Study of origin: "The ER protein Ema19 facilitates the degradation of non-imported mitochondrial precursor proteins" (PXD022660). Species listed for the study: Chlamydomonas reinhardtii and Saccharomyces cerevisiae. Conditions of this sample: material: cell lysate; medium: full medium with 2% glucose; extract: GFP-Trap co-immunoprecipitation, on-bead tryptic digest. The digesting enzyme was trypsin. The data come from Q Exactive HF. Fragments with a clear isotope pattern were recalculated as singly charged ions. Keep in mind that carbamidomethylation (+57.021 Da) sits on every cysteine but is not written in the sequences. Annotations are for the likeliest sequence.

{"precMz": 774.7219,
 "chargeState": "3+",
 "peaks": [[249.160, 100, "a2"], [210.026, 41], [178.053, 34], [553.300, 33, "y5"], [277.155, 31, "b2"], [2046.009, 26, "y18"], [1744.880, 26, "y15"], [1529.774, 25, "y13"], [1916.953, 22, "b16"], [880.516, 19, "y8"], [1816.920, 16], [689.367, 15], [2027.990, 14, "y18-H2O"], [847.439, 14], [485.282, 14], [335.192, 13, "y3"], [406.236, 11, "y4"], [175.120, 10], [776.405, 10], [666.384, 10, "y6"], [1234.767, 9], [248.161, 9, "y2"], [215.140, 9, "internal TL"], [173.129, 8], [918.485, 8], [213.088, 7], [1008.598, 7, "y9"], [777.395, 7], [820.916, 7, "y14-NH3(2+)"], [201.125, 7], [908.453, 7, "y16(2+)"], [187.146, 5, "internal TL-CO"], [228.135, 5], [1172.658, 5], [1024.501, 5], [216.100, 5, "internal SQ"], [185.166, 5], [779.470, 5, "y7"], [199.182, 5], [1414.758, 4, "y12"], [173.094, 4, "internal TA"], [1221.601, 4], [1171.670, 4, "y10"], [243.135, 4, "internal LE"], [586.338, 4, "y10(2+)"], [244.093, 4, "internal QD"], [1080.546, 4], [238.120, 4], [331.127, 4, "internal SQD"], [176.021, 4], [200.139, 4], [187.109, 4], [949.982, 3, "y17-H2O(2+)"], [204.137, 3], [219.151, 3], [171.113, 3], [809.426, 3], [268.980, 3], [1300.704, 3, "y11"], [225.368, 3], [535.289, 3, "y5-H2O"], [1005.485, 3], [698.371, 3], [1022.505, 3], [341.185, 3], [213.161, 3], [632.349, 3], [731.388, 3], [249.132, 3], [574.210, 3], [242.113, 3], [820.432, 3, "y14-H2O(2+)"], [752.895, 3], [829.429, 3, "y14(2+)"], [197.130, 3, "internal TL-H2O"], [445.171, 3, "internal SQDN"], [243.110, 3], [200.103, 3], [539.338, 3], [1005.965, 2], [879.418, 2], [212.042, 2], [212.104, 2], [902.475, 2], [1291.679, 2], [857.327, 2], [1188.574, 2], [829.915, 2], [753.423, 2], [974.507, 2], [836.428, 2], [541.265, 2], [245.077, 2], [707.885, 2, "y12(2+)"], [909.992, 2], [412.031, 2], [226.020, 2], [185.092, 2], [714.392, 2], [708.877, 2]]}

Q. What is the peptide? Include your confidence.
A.
#1 YLETASQDNEYKTLIFASTK	99%

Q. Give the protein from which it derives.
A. ATP-dependent RNA helicase DBP2 (DBP2, P24783, Saccharomyces cerevisiae), residues 351 to 370.

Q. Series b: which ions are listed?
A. b2 and b16.

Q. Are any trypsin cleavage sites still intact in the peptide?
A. No cut occurred after K12, so the count is 1.

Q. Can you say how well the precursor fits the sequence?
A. theoretical_mz=774.7215; error=+0.5 ppm.